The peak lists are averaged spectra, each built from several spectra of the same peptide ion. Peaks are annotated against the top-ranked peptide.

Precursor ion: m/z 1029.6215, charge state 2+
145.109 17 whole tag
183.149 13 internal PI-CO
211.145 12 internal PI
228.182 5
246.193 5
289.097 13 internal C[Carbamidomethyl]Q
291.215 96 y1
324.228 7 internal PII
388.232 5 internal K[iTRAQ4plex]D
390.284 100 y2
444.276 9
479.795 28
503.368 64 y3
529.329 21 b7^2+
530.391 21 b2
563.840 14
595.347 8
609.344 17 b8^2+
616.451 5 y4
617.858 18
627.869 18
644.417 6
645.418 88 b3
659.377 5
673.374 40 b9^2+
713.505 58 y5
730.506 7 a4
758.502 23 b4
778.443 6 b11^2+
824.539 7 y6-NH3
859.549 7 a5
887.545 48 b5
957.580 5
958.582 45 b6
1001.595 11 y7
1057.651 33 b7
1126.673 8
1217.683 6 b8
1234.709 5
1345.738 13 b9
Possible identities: {"[iTRAQ4plex]-LK[iTRAQ4plex]DLEAVC[Carbamidomethyl]QPIIVK[iTRAQ4plex]": "near certain"}
Bonds covered: 12 of 13

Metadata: The sample is from Plasmodium falciparum. Fragmented using HCD.